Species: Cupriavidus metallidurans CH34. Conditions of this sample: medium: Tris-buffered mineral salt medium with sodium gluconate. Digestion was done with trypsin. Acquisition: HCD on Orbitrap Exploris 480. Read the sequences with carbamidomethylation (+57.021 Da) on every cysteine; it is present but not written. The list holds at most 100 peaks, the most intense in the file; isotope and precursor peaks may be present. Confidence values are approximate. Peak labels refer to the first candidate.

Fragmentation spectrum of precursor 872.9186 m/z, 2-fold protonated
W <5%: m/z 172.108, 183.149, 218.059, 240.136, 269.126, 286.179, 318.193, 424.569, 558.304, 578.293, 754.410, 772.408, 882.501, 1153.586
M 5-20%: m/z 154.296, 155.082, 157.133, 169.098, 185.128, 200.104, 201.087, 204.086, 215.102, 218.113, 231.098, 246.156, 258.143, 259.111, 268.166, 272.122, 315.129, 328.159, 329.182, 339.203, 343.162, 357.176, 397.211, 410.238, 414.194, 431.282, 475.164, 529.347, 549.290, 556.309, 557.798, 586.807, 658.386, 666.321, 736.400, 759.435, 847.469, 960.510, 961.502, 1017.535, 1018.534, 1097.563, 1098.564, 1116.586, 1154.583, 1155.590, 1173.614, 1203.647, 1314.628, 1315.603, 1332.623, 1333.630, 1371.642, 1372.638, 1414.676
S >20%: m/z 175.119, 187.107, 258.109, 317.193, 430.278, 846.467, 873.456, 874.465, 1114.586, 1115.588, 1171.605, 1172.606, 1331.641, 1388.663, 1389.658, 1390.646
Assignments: {"175.119": "y1", "246.156": "y2", "317.193": "y3", "430.278": "y4", "529.347": "y5", "658.386": "y6", "759.435": "y7", "846.467": "y8", "960.510": "y9", "1017.535": "y10", "1114.586": "y11", "557.798": "y11^2+", "1171.605": "y12", "1331.641": "y13", "666.321": "y13^2+", "1388.663": "y14", "258.109": "b3", "357.176": "b4", "414.194": "b5", "1097.563": "y11-NH3", "1153.586": "y12-H2O", "1154.583": "y12-NH3", "1371.642": "y14-NH3", "329.182": "a4", "155.082": "internal-GP", "157.133": "internal-LA-CO", "185.128": "internal-LA", "187.107": "internal-DV-CO", "215.102": "internal-DV", "218.059": "internal-GC", "231.098": "internal-TE", "269.126": "internal-PGN", "272.122": "internal-DVG", "343.162": "internal-ADVG", "259.111": "b3 isotope", "318.193": "y3 isotope", "431.282": "y4 isotope", "558.304": "y11^2+ isotope", "847.469": "y8 isotope", "1018.534": "y10 isotope", "1098.564": "y11-NH3 isotope", "1115.588": "y11 isotope", "1116.586": "y11 2nd isotope", "1155.590": "y12-NH3 isotope", "1172.606": "y12 isotope", "1173.614": "y12 2nd isotope", "1372.638": "y14-NH3 isotope", "1389.658": "y14 isotope"}
Candidates, best first:
- AADVGCGPGNSTEVLAAR (0.99)
Elemental formula: C70H117N23O27S; Calculated monoisotopic mass: 1743.8210 Da; Precursor mass error: +0.9 ppm; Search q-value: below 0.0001; Protein match: Trans-aconitate methyltransferase (tam, Q1LH92); Location: 34-51; Species: Cupriavidus metallidurans; Neutral mass: 1743.823 Da